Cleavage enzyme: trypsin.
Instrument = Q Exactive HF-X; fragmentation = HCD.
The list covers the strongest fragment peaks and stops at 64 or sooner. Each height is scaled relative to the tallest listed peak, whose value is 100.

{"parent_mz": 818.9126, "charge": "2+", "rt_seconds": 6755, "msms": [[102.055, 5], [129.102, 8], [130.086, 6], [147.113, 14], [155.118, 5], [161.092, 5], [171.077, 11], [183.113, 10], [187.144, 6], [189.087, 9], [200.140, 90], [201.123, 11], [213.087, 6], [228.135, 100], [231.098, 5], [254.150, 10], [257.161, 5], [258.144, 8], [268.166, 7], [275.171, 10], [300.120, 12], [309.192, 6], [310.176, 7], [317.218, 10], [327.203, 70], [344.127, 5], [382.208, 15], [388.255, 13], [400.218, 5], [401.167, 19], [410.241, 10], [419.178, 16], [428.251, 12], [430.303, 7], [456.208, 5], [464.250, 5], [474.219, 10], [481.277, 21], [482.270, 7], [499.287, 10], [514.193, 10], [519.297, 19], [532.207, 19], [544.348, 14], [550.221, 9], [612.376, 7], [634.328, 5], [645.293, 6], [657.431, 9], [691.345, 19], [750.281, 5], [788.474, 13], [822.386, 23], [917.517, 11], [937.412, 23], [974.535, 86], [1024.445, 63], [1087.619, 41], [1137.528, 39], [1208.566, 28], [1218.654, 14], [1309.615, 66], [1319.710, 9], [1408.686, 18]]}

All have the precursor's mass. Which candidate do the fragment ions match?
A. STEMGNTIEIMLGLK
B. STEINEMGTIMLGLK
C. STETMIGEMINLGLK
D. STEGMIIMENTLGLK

It is C, STETMIGEMINLGLK.

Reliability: 90%
Fragment annotation: 147.113 y1 | 317.218 y3 | 430.303 y4 | 544.348 y5 | 657.431 y6 | 788.474 y7 | 917.517 y8 | 974.535 y9 | 1087.619 y10 | 1218.654 y11 | 1319.710 y12 | 189.087 b2 | 419.178 b4 | 550.221 b5 | 129.102 y1-H2O | 130.086 y1-NH3 | 171.077 b2-H2O | 300.120 b3-H2O | 401.167 b4-H2O | 532.207 b5-H2O | 645.293 b6-H2O | 161.092 a2 | 102.055 imm E
Probably co-isolated: NLVTALSDMGDMLQK, 2+, precursor 818.41. Ions: 228.135 b2 | 275.171 y2 | 327.203 b3 | 388.255 y3 | 428.251 b4 | 499.287 b5 | 519.297 y4 | 612.376 b6 | 634.328 y5 | 691.345 y6 | 822.386 y7 | 937.412 y8 | 1024.445 y9 | 1137.528 y10 | 1208.566 y11 | 1309.615 y12 | 1408.686 y13